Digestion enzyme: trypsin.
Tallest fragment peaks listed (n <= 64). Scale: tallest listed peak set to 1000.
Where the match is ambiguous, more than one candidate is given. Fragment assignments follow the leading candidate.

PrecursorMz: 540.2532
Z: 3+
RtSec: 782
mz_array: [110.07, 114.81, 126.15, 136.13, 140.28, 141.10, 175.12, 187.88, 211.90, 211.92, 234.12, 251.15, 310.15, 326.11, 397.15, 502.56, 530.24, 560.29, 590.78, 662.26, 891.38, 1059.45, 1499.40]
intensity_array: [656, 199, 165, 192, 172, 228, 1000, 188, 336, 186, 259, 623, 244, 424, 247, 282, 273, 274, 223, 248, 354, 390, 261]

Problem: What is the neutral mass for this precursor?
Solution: Multiplying (m/z − 1.00728) by 3 gives a neutral mass of 1617.738 Da.

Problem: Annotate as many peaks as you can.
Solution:
y1 +R 175.12
y2 +C[Trioxidation] 326.11
y3 +A 397.15
y5 +HQ 662.26
y8 +GTA 891.38
y10 +PA 1059.45
y10++ 530.24
y14+++ 502.56
b2 +LH 251.15
b5 +ATH 560.29
HAT internal 310.15
imm H 110.07

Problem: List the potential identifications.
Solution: {"LHATHPAGTAHQAC[Trioxidation]R": "fairly confident, 90%"}